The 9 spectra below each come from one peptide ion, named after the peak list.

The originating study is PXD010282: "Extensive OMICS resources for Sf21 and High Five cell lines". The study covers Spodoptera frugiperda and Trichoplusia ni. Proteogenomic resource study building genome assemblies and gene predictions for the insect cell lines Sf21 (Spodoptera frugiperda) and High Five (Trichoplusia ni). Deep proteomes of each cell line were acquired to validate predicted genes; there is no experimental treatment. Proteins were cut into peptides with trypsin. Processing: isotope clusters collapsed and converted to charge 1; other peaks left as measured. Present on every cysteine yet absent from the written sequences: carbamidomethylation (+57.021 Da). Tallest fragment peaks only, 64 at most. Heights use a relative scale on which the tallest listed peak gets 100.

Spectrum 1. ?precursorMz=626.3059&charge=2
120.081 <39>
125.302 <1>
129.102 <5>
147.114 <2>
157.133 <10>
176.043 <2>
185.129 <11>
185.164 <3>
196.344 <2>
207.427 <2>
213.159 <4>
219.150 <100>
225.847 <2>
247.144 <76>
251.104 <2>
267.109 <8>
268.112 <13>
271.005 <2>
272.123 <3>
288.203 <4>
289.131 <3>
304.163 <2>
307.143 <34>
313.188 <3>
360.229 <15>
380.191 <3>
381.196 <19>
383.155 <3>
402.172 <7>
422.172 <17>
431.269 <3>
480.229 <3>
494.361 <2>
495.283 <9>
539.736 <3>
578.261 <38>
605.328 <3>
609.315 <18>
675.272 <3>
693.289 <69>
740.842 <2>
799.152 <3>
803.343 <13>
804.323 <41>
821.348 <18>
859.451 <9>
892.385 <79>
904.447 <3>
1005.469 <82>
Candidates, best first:
#1 FVIAQN[Deamidated]GVDCK	0.99
Modifications: deamidation on N6 | Calculated mass: 1250.5965 Da | Precursor error: +0.6 ppm | Protein match: Activator of 90 kDa heat shock protein ATPase homolog 1 (LOC113505311, A0A7E5WT38)
Explained peaks: 120.081 (Imm-F) | 129.102 (y(1)-H2O+) | 147.114 (y(1)+) | 157.133 (int(IA-CO)) | 185.129 (int(IA)) | 185.164 (int(VI-CO)) | 213.159 (int(VI)) | 219.150 (a(2)+) | 247.144 (b(2)+) | 272.123 (int(N[Deamidated]GV)) | 289.131 (y(2)-H2O+) | 307.143 (y(2)+) | 313.188 (int(IAQ)) | 360.229 (b(3)+) | 402.172 (y(7)-H2O++) | 422.172 (y(3)+) | 431.269 (b(4)+) | 578.261 (y(5)+) | 675.272 (y(6)-H2O+) | 693.289 (y(6)+) | 803.343 (y(7)-H2O+) | 804.323 (y(7)-NH3+) | 821.348 (y(7)+) | 892.385 (y(8)+) | 1005.469 (y(9)+)

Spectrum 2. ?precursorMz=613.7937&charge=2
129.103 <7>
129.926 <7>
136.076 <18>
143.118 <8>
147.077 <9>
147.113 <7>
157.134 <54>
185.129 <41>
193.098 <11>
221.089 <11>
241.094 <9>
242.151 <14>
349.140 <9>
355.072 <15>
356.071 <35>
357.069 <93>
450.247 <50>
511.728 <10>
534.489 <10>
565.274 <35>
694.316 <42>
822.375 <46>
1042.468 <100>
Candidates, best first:
#1 ALGYQEN[Deamidated]QFR	0.95
Modifications: deamidation on N7 | Calculated mass: 1225.5728 Da | Precursor error: +0.1 ppm
Explained peaks: 136.076 (Imm-Y) | 157.134 (a(2)+) | 185.129 (b(2)+) | 242.151 (b(3)+) | 450.247 (y(3)+) | 565.274 (y(4)+) | 694.316 (y(5)+) | 822.375 (y(6)+) | 1042.468 (y(8)+)

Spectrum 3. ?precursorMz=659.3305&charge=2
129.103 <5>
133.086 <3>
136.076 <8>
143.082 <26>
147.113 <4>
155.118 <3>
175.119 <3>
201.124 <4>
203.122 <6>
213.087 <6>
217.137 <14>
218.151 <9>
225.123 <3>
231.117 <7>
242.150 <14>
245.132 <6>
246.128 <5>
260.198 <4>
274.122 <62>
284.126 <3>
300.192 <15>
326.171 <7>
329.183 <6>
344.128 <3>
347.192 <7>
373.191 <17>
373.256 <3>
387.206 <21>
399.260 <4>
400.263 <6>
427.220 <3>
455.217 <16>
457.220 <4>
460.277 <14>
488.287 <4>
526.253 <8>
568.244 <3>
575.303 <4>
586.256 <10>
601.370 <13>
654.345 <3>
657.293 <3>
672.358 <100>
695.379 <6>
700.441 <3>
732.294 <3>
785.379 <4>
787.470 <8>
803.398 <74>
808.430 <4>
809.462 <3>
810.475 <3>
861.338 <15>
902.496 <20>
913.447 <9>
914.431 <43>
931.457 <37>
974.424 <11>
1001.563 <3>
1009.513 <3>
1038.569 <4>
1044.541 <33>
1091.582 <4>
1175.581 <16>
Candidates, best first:
#1 [Carbamyl]-VMLQMPDLEAK	0.90
Modifications: carbamylation on the N-terminus | Calculated mass: 1316.6468 Da | Precursor error: -0.3 ppm | Protein match: glutathione transferase (LOC113497263, A0A7E5VWQ0)
Explained peaks: 129.103 (y(1)-H2O+) | 143.082 (b(1)+) | 147.113 (y(1)+) | 201.124 (y(2)-NH3+) | 213.087 (int(PD)) | 217.137 (int(ML-CO)) | 218.151 (y(2)+) | 242.150 (int(LQ)) | 245.132 (int(ML)) | 246.128 (a(2)+) | 274.122 (b(2)+) | 326.171 (int(PDL)) | 329.183 (y(3)-H2O+) | 344.128 (int(MPD)) | 347.192 (y(3)+) | 373.191 (int(MLQ)) | 387.206 (b(3)+) | 455.217 (int(PDLE)) | 460.277 (y(4)+) | 526.253 (int(PDLEA)) | 575.303 (y(5)+) | 654.345 (y(6)-H2O+) | 672.358 (y(6)+) | 803.398 (y(7)+) | 913.447 (y(8)-H2O+) | 914.431 (y(8)-NH3+) | 931.457 (y(8)+) | 1044.541 (y(9)+) | 1175.581 (y(10)+)

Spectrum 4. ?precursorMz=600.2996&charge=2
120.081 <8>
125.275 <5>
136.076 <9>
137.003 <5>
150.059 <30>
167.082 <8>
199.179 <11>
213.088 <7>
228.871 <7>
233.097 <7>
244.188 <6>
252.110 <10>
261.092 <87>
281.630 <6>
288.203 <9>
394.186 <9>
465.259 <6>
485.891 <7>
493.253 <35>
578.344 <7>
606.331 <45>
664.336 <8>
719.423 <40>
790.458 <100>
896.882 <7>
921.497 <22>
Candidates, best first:
#1 AAHNVLLAMEM	0.99
Modifications: none | Calculated mass: 1198.5839 Da | Precursor error: +0.7 ppm
Explained peaks: 150.059 (y(1)+) | 252.110 (int(HN)) | 261.092 (y(2)-H2O+) | 394.186 (b(4)+) | 465.259 (a(5)+) | 493.253 (b(5)+) | 578.344 (a(6)+) | 606.331 (b(6)+) | 719.423 (b(7)+) | 790.458 (b(8)+) | 921.497 (b(9)+)

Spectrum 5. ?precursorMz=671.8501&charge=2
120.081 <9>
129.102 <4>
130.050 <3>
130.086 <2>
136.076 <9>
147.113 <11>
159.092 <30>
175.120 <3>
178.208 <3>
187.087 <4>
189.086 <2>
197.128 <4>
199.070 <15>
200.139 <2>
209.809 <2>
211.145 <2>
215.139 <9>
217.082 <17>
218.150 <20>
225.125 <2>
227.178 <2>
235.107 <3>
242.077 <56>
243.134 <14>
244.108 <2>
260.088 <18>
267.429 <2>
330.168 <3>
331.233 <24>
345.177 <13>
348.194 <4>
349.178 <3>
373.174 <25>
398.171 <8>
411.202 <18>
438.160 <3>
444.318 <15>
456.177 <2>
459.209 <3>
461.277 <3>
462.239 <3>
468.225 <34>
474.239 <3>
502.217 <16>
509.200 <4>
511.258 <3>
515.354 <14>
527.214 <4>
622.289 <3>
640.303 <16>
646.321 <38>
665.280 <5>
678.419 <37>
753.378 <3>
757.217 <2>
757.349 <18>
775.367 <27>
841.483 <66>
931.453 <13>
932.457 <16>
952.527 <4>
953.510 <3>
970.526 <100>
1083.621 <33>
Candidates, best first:
#1 [Carbamyl]-SEIEYYALLAK	0.90
Modifications: carbamylation on the N-terminus | Calculated mass: 1341.6816 Da | Precursor error: +3.0 ppm
Explained peaks: 129.102 (y(1)-H2O+) | 130.086 (y(1)-NH3+) | 136.076 (Imm-Y) | 147.113 (y(1)+) | 200.139 (y(2)-H2O+) | 215.139 (int(EI-CO)) | 218.150 (y(2)+) | 225.125 (int(EI-H2O)) | 227.178 (int(LL)) | 235.107 (int(YA)) | 242.077 (b(2)-H2O+) | 243.134 (int(EI)) | 260.088 (b(2)+) | 331.233 (y(3)+) | 345.177 (a(3)+) | 348.194 (int(YAL)) | 373.174 (b(3)+) | 398.171 (int(YYA)) | 444.318 (y(4)+) | 456.177 (int(EYY)) | 461.277 (int(YALL)) | 502.217 (b(4)+) | 511.258 (int(YYAL)) | 515.354 (y(5)+) | 527.214 (int(EYYA)) | 665.280 (b(5)+) | 678.419 (y(6)+) | 841.483 (y(7)+) | 952.527 (y(8)-H2O+) | 953.510 (y(8)-NH3+) | 970.526 (y(8)+) | 1083.621 (y(9)+)

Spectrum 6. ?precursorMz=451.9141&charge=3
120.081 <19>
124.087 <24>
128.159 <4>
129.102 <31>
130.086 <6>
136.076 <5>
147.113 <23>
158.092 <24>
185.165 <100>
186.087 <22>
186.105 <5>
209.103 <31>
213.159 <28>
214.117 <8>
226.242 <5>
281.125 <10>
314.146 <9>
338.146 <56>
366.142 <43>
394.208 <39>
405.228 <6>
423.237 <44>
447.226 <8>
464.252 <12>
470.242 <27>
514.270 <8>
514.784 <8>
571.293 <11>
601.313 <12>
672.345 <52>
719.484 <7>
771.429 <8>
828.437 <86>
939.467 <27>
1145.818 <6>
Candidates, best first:
#1 LVNAQGVAHW[Dioxidation]VK	0.90
Modifications: dioxidation on W10 | Calculated mass: 1352.7201 Da | Precursor error: +0.3 ppm | Protein match: Catalase (LOC113495760, A0A7E5VQN8)
Explained peaks: 129.102 (y(1)-H2O+) | 130.086 (y(1)-NH3+) | 147.113 (y(1)+) | 158.092 (int(NA-CO)) | 185.165 (a(2)+) | 186.087 (int(NA)) | 209.103 (int(AH)) | 213.159 (b(2)+) | 214.117 (int(VN)) | 314.146 (int(NAQ)) | 447.226 (y(3)-NH3+) | 464.252 (y(3)+) | 470.242 (y(8)-NH3++) | 514.270 (y(9)++) | 571.293 (y(10)++) | 601.313 (y(4)+) | 672.345 (y(5)+) | 771.429 (y(6)+) | 828.437 (y(7)+) | 939.467 (y(8)-NH3+)

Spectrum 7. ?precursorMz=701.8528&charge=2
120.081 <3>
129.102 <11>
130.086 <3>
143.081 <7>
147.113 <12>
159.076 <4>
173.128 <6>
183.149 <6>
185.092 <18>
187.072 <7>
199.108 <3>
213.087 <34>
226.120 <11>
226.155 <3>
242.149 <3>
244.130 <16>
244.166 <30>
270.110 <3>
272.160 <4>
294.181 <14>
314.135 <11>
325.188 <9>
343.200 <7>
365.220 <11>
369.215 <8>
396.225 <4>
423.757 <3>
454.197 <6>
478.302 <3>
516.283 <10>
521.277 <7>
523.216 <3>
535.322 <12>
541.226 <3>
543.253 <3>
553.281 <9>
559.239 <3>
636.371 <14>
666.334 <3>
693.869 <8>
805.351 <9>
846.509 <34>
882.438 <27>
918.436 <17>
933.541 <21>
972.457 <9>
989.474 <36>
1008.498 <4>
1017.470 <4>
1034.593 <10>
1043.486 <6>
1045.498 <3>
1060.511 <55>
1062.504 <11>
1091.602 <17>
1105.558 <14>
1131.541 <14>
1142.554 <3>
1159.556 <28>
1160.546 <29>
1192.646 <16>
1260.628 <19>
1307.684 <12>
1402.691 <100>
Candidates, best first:
#1 AATVAALFDYNPK, carrying a sodium ion in place of a proton (+21.982 Da) at an undetermined site	0.90
Explained peaks: 120.081 (Imm-F) | 129.102 (y(1)-H2O+) | 130.086 (y(1)-NH3+) | 143.081 (b(2)+) | 147.113 (y(1)+) | 226.120 (b(3)-H2O+) | 226.155 (y(2)-H2O+) | 242.149 (int(VAA)) | 244.130 (b(3)+) | 244.166 (y(2)+) | 272.160 (int(ATV)) | 325.188 (b(4)-H2O+) | 343.200 (b(4)+) | 396.225 (b(5)-H2O+) | 521.277 (y(4)+) | 666.334 (y(12)++) | 805.351 (y(6)+) | 882.438 (b(9)+) | 918.436 (y(7)+) | 972.457 (y(8)-NH3+) | 989.474 (y(8)+) | 1043.486 (y(9)-NH3+) | 1045.498 (b(10)+) | 1060.511 (y(9)+) | 1131.541 (a(11)+) | 1142.554 (y(10)-NH3+) | 1159.556 (b(11)+) | 1260.628 (y(11)+)

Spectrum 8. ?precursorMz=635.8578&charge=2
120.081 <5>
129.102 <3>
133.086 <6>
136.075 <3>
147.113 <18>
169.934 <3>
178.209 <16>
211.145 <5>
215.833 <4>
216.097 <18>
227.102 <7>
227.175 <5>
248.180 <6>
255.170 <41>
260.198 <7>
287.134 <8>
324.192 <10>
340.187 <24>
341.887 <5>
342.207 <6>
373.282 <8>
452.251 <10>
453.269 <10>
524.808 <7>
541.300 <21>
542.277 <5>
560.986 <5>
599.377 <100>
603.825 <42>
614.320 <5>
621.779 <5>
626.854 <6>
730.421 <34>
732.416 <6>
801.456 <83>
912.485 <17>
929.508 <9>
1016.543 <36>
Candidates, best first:
#1 [Formyl]-ILSQAMPELLK	0.85
Modifications: formylation on the N-terminus | Calculated mass: 1269.7003 Da | Precursor error: +0.6 ppm | Protein match: Malate dehydrogenase (LOC113495992, A0A7E5VRR1)
Explained peaks: 129.102 (y(1)-H2O+) | 147.113 (y(1)+) | 216.097 (int(SQ)) | 227.102 (int(PE)) | 227.175 (a(2)+) | 255.170 (b(2)+) | 260.198 (y(2)+) | 287.134 (int(SQA)) | 324.192 (b(3)-H2O+) | 340.187 (int(PEL)) | 342.207 (b(3)+) | 373.282 (y(3)+) | 452.251 (b(4)-H2O+) | 453.269 (int(PELL)) | 541.300 (b(5)+) | 599.377 (y(5)+) | 626.854 (p-H2O++) | 730.421 (y(6)+) | 801.456 (y(7)+) | 912.485 (y(8)-NH3+) | 929.508 (y(8)+) | 1016.543 (y(9)+)

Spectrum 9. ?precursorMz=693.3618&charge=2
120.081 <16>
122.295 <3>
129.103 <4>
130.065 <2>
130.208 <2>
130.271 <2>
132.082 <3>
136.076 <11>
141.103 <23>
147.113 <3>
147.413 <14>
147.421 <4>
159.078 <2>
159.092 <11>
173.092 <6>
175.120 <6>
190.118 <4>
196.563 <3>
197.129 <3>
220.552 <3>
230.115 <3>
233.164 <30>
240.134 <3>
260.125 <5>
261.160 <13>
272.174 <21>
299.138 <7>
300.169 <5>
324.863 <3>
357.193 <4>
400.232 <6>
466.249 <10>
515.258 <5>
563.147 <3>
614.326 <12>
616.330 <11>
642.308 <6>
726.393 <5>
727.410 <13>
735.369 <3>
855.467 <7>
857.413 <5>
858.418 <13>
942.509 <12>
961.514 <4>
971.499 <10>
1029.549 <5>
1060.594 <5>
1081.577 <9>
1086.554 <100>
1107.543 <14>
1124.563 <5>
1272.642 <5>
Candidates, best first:
#1 IWGSSQLVDQPR	0.99
Modifications: none | Calculated mass: 1384.7099 Da | Precursor error: -0.6 ppm | Protein match: Serine/threonine-protein phosphatase 2A activator (LOC113492865, A0A7E5VDL1)
Explained peaks: 159.092 (Imm-W) | 175.120 (y(1)+) | 272.174 (y(2)+) | 300.169 (b(2)+) | 357.193 (b(3)+) | 400.232 (y(3)+) | 515.258 (y(4)+) | 614.326 (y(5)+) | 727.410 (y(6)+) | 855.467 (y(7)+) | 942.509 (y(8)+) | 1029.549 (y(9)+) | 1086.554 (y(10)+) | 1272.642 (y(11)+)